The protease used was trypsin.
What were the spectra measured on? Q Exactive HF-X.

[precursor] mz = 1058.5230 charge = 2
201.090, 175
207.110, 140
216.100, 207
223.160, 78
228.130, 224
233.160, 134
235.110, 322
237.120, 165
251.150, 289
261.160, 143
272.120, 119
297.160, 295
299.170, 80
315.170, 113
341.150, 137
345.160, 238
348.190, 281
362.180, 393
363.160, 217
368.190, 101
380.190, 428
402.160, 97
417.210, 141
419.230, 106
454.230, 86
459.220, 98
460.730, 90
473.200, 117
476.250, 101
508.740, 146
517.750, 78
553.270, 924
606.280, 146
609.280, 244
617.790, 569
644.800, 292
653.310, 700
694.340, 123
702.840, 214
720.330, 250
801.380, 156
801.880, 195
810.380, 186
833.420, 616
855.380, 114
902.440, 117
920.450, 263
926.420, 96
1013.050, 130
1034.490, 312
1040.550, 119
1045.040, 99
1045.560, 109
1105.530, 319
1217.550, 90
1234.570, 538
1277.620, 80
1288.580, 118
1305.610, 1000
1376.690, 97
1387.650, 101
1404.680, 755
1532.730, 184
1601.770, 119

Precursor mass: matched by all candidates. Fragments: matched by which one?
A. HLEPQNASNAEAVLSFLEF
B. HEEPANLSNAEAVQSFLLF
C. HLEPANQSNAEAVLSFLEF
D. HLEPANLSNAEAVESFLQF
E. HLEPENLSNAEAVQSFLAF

Answer: E
The b and y ions that match come to 2 for A, 0 for B, 2 for C, 2 for D and 19 for E.

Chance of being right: 99%
Fragment matches: 1305.61 is b12, 553.27 is b10^2, 1404.68 is b13, 653.31 is b12^2, 833.42 is b7, 617.79 is b11^2, 1234.57 is b11, 380.19 is b3, 362.18 is b3-H2O, 235.11 is internal-SF, 1105.53 is b10, 1034.49 is b9, 644.80 is b12-NH3^2, 251.15 is b2, 348.19 is internal-SFL, 920.45 is b8, 720.33 is b6, 609.28 is b11-NH3^2, 702.84 is b13^2, 216.10 is internal-QS, 801.88 is b15-NH3^2, 810.38 is b15^2, 1532.73 is b14, 237.12 is y2, 801.38 is b15-H2O^2, 606.28 is b5, 508.74 is b9-H2O^2, 261.16 is internal-FL, 694.34 is b13-NH3^2, 1601.77 is b15-H2O, 1288.58 is b12-NH3, 902.44 is b8-H2O, 419.23 is internal-SFLA, 1387.65 is b13-NH3, 476.25 is internal-QSFL, 402.16 is internal-SNAE, 1217.55 is b11-NH3, 454.23 is internal-PENL, 299.17 is internal-AVQ, 1277.62 is a12, 517.75 is b9^2